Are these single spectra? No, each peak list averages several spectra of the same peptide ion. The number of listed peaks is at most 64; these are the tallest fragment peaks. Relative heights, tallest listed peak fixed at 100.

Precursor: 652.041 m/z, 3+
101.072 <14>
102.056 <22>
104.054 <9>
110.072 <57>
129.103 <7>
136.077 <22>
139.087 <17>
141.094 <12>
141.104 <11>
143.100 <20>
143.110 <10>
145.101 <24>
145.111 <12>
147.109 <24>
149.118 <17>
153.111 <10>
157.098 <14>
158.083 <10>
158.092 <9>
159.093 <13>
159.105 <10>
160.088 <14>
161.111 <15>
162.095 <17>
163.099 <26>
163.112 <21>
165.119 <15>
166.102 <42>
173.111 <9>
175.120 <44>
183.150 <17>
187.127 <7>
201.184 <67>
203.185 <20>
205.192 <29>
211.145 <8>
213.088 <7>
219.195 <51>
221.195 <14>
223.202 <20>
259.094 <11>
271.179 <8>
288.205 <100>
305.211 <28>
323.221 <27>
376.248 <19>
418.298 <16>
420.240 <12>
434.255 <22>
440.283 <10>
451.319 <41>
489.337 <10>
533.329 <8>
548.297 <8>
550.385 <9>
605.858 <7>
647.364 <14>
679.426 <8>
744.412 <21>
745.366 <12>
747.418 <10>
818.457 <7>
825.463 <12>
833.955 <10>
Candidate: [iTRAQ8plex]-EVNMK[iTRAQ8plex]PIMDLR
How sure: almost certain
Lower-ranked matches: none
Mods: an iTRAQ 8-plex tag on the N-terminus and an iTRAQ 8-plex tag on K5; Calculated mass: 1953.1001 Da; Protein's organism: Escherichia coli; Order not fixed by the main ion series: M4-K5, P6-D9
What each peak is: 102.056 [imm E] | 104.054 [imm M] | 158.092 [y1-NH3] | 175.120 [y1] | 271.179 [y2-NH3] | 288.205 [y2] | 305.211 [whole tag] | 434.255 [b1] | 533.329 [b2] | 605.858 [b5(2+)] | 647.364 [b3] | 744.412 [y6] | 825.463 [b9-NH3(2+)] | 833.955 [b9(2+)]

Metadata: Taxon: Escherichia coli. Fragmented using HCD.